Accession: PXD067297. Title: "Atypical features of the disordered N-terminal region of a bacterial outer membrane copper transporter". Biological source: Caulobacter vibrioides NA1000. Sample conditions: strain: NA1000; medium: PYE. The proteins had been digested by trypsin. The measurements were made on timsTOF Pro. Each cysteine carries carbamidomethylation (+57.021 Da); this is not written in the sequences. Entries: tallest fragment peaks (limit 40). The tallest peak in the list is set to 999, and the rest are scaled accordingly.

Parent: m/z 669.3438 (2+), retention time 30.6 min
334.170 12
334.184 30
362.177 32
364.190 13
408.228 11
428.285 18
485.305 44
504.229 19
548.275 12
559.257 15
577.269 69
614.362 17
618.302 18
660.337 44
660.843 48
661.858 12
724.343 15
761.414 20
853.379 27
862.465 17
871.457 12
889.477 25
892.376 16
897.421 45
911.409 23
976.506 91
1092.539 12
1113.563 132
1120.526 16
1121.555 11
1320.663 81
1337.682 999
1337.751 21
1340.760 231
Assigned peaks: 428.285 = y4 | 485.305 = y5 +G | 761.414 = y7 +FE | 889.477 = y8 +Q | 976.506 = y9 +S | 1113.563 = y10 +H | 362.177 = b3 +[-17.0265]-QIH | 577.269 = b5 +SQ | 724.343 = b6 +F | 853.379 = b7 +E | 504.229 = b9²⁺ +GP | 1120.526 = b10 +L | 871.457 = y8-H2O | 548.275 = y10-H2O²⁺ | 559.257 = b5-H2O | 334.184 = a3 | 1092.539 = a10 | 660.337 = prec-H2O²⁺ | 1337.682 = prec | 660.843 = prec-H2O²⁺ iso1
Interpretation: [-17.0265]-QIHSQFEGPLAK
P(correct): 99%
Elemental formula: C61H92N16O18; Protein: Zinc dependent phospholipase C/S1-P1 nuclease-family protein (CCNA_01183, A0A0H3C6P5); Location: 218-229; Residues whose order the peaks leave open: Q1-I2, A11-K12